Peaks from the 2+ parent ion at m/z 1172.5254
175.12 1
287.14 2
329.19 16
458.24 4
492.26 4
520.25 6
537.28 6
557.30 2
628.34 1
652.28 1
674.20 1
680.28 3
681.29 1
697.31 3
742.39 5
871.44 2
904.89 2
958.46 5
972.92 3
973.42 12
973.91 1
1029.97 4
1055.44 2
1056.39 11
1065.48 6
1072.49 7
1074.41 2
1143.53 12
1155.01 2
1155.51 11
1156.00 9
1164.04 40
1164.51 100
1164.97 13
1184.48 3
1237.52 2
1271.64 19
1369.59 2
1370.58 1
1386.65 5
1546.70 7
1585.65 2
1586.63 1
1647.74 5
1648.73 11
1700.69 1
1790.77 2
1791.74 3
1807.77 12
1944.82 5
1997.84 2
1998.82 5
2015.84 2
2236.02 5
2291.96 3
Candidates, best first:
  QSALHC[+57.0215]TC[+57.0215]DKANSENAVEGPR (confidence 0.99)
Calculated monoisotopic mass: 2343.0332 Da; Precursor error: +1.3 ppm; Backbone bonds with an ion: 16 of 20; Protein match: DUF7871 domain-containing protein (SMACR_00721, A0A8S9A3T3); Organism: Sordaria macrospora
Identified fragments: y12 = 1271.64 | y3 = 329.19 | y11 = 1143.53 | y16 = 1807.77 | b9-NH3 = 1056.39 | y10 = 1072.49 | y14 = 1546.70 | b5 = 537.28 | b5-NH3 = 520.25 | y17 = 1944.82 | y9 = 958.46 | b18-NH3 = 1998.82 | y7 = 742.39 | y15 = 1647.74 | y4 = 458.24 | b10-NH3 = 1184.48 | b6-NH3 = 680.28 | y17(2+) = 972.92 | b6 = 697.31 | b14-NH3 = 1585.65 | b3 = 287.14 | y5 = 557.30 | b18-H2O = 1997.84 | y8 = 871.44 | y6 = 628.34 | y1 = 175.12

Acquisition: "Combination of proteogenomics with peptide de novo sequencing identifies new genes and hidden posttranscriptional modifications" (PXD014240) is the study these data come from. The sample material stems from Sordaria macrospora. Experimental condition: strain: R19027 (wild type); genotype: wild type; genome: PRJNA391581; material: mycelium; time: 7 days; medium: BMM liquid medium; method: trypsin digestion, pH 8. Proteins were subjected to digestion with trypsin.